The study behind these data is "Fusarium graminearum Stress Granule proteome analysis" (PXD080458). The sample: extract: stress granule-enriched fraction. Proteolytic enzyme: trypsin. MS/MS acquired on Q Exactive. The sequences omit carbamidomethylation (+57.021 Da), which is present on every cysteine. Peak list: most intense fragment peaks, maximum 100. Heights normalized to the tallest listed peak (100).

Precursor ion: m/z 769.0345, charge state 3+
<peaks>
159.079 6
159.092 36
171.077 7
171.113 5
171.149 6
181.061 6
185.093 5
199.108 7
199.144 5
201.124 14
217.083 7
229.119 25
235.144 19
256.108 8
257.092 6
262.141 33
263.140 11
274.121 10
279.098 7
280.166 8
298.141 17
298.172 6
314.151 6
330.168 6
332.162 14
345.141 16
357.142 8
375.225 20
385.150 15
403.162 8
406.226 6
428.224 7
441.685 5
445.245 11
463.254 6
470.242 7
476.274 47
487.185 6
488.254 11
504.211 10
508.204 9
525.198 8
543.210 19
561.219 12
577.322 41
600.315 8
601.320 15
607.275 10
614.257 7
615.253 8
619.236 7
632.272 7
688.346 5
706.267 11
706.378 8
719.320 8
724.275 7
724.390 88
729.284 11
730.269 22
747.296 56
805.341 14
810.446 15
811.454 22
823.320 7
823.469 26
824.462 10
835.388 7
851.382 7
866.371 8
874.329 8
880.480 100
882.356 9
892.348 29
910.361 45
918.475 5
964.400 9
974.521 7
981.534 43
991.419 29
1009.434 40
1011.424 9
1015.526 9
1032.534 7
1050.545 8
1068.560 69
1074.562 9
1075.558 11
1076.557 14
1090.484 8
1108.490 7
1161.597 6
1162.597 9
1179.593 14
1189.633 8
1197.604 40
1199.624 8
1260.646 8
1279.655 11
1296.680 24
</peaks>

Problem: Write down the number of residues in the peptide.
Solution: 21 amino acid residues.

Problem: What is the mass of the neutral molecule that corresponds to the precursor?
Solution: Subtract 1.00728 from the m/z and multiply the result by 3: 2304.082 Da.

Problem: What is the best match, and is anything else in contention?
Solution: WSETGADYVVESTGVFTTIDK
P(correct): 0.99

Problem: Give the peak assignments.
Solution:
- 159.08: internal-TG
- 159.09: imm. W
- 171.15: internal-VV-CO
- 199.14: internal-VV
- 201.12: internal-VE-CO
- 217.08: internal-SE
- 229.12: internal-VE
- 235.14: internal-YV-CO
- 256.11: b2-H2O
- 262.14: y2
- 263.14: internal-YV
- 274.12: b2
- 279.10: internal-DY
- 330.17: internal-TID
- 345.14: internal-TGAD
- 375.23: y3
- 385.15: b3-H2O
- 403.16: b3
- 463.25: internal-FTTI
- 476.27: y4
- 504.21: b4
- 577.32: y5
- 614.26: b6-H2O
- 632.27: b6
- 706.38: y6-H2O
- 724.39: y6
- 729.28: b7-H2O
- 747.30: b7
- 880.48: y8
- 892.35: b8-H2O
- 910.36: b8
- 981.53: y9
- 991.42: b9-H2O
- 1009.43: b9
- 1050.55: y10-H2O
- 1068.56: y10
- 1090.48: b10-H2O
- 1108.49: b10
- 1179.59: y11-H2O
- 1197.60: y11
- 1279.66: y12-NH3
- 1296.68: y12

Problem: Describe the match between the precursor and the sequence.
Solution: m/z calculated: 769.0339. Resulting error: +0.8 ppm.

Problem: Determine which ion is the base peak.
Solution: Identity of m/z 880.480: y8 - the last 8 residues (GVFTTIDK), charge 1+.

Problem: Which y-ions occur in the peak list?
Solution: y2, y3, y4, y5, y6, y8, y9, y10, y11 and y12.

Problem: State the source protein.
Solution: Glyceraldehyde-3-phosphate dehydrogenase (FUG_LOCUS356247, A0A2H3FL45, Gibberella zeae), residues 87 to 107.